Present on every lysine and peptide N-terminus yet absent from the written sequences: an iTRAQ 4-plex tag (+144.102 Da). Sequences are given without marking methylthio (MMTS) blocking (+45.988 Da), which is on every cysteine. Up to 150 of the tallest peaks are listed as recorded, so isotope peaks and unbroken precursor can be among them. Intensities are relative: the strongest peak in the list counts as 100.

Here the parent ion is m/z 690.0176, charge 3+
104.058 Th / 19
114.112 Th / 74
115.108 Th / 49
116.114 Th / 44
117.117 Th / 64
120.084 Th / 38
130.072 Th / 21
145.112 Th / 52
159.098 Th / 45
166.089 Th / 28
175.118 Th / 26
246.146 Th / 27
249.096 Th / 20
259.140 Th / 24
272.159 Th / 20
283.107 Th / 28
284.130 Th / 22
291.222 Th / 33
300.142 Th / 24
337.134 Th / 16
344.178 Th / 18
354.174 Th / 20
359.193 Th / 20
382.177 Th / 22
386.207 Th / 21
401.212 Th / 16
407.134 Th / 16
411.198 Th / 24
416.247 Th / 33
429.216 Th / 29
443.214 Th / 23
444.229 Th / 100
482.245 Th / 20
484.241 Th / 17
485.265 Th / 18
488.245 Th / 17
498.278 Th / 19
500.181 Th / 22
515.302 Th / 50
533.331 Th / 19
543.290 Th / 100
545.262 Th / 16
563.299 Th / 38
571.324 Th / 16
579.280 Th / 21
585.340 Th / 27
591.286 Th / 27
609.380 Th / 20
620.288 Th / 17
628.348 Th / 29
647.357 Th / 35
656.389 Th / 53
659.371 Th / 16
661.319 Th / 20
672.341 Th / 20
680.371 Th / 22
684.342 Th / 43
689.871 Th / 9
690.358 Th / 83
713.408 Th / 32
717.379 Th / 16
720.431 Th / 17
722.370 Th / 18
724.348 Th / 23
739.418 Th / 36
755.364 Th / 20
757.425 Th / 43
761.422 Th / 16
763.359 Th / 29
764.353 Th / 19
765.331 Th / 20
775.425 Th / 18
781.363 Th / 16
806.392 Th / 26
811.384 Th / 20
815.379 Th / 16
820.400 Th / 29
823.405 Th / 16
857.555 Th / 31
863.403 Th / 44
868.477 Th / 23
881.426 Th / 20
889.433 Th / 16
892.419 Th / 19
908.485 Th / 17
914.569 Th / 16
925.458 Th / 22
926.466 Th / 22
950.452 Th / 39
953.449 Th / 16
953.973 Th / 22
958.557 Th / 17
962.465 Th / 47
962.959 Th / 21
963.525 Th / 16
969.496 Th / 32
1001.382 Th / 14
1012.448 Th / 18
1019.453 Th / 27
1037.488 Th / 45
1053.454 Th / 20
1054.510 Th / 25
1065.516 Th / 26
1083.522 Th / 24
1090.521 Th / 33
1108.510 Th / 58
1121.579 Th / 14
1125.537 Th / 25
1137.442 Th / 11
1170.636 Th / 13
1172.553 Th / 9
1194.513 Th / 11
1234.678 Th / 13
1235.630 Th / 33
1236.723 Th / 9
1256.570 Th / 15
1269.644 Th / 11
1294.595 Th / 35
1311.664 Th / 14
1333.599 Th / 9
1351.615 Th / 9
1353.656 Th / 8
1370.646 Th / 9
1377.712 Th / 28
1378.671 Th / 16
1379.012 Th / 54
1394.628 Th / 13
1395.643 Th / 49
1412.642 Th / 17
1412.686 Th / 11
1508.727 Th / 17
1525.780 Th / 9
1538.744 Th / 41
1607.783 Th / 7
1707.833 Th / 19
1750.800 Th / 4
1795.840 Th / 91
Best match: QGNVLTWASSGGSGFRGSR (90%)
Modified residues: only the fixed ones
Theoretical neutral mass: 2067.0368 Da
Precursor mass error: -2.8 ppm
Cleavages seen: 9 of 18
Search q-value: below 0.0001
Protein: Small ribosomal subunit protein uS11 (rpsK, A0A2W1K8A7)
Species: Acidithiobacillus ferrooxidans
Precursor neutral mass: 2067.031 Da
Order not fixed by the main ion series: Q1-N3, S10-G11, G12-S18
Ions assigned: tag reporter at 114.112, tag reporter at 115.108, tag reporter at 116.114, tag reporter at 117.117, y1 at 175.118, b3 at 444.229, y10^2+ at 484.241, a4 at 515.302, b4 at 543.290, b5 at 656.389, p-NH3^3+ at 684.342, b6-H2O at 739.418, b6 at 757.425, y8-NH3 at 806.392, y8 at 823.405, y9-NH3 at 863.403, y18-H2O^2+ at 889.433, y10-NH3 at 950.452, y11-NH3 at 1037.488, y11 at 1054.510, y12-NH3 at 1108.510, y12 at 1125.537, y13-NH3 at 1294.595, y14-H2O at 1394.628, y14-NH3 at 1395.643, y14 at 1412.642, y15-NH3 at 1508.727, y16-NH3 at 1607.783

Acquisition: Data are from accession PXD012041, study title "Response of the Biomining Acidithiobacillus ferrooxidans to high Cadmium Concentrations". The biological material was derived from Acidithiobacillus ferrooxidans ATCC 53993. Sample details: strain: ATCC 53993; material: cells; itraq mix: control (114), adapted to 100 mM CdSO4 (115), 60 min shock in 75 mM CdSO4 (116). The sample was digested using trypsin. Mass spectrometer: TripleTOF 5600.